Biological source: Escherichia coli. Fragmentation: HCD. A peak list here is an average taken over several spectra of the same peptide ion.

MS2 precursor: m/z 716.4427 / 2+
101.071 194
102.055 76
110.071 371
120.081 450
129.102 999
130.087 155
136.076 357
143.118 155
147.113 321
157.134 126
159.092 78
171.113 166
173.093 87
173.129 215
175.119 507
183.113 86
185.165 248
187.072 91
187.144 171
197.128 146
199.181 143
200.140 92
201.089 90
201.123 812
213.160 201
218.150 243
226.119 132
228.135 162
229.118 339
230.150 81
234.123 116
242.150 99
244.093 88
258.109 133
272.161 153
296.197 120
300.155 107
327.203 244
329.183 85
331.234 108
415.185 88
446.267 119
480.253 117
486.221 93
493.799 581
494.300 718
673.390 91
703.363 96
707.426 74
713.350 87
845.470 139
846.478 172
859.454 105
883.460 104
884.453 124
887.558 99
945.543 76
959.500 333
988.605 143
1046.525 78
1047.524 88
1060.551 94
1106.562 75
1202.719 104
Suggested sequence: KTTLTAAITTVLAK (90%)
Mods: none
Molecular formula: C64H118N16O20
Cleavages seen: 6 of 13
Labelled peaks: 147.113 [y1]; 218.150 [y2]; 331.234 [y3]; 887.558 [y9]; 988.605 [y10]; 230.150 [b2]; 129.102 [y1-H2O]; 130.087 [y1-NH3]; 200.140 [y2-H2O]; 201.123 [y2-NH3]